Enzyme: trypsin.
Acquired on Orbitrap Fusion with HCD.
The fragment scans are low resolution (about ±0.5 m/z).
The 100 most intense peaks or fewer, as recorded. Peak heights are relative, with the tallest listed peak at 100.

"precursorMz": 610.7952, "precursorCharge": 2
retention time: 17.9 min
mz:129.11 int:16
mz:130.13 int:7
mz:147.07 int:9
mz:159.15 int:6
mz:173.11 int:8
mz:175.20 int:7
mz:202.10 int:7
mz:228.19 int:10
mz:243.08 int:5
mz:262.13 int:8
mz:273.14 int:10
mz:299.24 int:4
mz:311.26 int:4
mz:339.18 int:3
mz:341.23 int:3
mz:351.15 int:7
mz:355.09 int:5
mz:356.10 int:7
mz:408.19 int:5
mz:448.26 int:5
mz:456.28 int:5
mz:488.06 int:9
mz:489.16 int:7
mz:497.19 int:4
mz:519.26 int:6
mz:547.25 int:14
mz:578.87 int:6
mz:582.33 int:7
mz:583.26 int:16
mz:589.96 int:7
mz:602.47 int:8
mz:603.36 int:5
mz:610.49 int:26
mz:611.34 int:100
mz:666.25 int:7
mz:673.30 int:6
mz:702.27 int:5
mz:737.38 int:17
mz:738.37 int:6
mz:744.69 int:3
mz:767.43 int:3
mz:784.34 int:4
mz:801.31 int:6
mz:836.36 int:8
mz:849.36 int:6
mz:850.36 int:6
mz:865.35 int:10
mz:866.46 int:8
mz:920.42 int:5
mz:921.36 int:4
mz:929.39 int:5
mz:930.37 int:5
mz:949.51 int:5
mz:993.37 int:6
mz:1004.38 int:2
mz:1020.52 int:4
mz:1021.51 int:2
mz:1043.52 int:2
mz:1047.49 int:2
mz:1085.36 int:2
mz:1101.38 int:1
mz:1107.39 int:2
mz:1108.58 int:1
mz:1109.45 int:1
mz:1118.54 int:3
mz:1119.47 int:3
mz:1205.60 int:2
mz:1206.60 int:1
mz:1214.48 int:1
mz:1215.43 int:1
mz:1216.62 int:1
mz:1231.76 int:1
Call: INQQAM(ox)AWSR
Probability: 99%
PTMs: oxidation on M6; Monoisotopic mass: 1219.5768 Da; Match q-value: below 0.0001; Measured neutral mass: 1219.576 Da
Marked peaks:
m/z 737.38: y6
m/z 865.35: y7
m/z 228.19: b2
m/z 262.13: y2
m/z 175.20: y1
m/z 666.25: y5
m/z 356.10: b3
m/z 159.15: imm(W)
m/z 519.26: y4
m/z 738.37: y6 iso1
m/z 993.37: y8
m/z 448.26: y3
m/z 456.28: a4
m/z 702.27: b6
m/z 497.19: y8²⁺
m/z 339.18: b3-NH3
m/z 1107.39: y9
m/z 1108.58: y9 iso1